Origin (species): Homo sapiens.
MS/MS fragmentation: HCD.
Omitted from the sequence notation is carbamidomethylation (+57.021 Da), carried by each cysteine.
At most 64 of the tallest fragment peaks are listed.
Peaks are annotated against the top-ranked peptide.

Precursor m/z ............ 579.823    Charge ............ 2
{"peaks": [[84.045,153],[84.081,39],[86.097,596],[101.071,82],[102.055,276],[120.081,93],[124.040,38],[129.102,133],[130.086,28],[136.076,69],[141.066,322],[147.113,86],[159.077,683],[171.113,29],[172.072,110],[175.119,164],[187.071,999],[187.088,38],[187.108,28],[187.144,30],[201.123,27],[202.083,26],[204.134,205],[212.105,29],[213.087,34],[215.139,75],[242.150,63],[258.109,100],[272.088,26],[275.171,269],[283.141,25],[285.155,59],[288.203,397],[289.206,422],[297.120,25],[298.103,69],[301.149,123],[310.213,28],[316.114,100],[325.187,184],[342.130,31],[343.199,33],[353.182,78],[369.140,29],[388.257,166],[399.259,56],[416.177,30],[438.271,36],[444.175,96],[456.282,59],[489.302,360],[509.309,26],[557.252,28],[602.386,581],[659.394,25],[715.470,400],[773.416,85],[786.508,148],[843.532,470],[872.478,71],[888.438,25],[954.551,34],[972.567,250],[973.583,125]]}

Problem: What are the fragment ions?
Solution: immonium E-H2O at 84.045 | immonium K-NH3 at 84.081 | immonium L/I at 86.097 | immonium E at 102.055 | y(1)-H2O at 129.102 | y(1)-NH3 at 130.086 | y(1) at 147.113 | a(2) at 159.077 | b(2) at 187.071 | y(2)-NH3 at 187.108 | internal-LT-CO at 187.144 | y(2) at 204.134 | internal-LT at 215.139 | internal-GAI at 242.150 | internal-EGA at 258.109 | y(3) at 275.171 | b(3)-H2O at 298.103 | b(3) at 316.114 | internal-TLAG at 343.199 | y(4) at 388.257 | internal-AILT at 399.259 | a(5) at 416.177 | b(5) at 444.175 | y(5) at 489.302 | b(6) at 557.252 | y(6) at 602.386 | y(7) at 715.470 | y(8) at 786.508 | y(9) at 843.532 | y(10) at 972.567

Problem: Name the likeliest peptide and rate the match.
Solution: GEEGAILTLAGK
Reliability: very strong, 99%
Alternative assignments: -

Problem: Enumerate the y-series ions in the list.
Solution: y1, y2, y3, y4, y5, y6, y7, y8, y9 and y10.

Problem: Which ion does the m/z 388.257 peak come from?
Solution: The m/z 388.257 peak is y(4), meaning the last 4 residues (LAGK), charge 1+.

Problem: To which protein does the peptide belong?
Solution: Mitochondrial import receptor subunit TOM40B (TOMM40L, Q969M1), residues 189 to 200.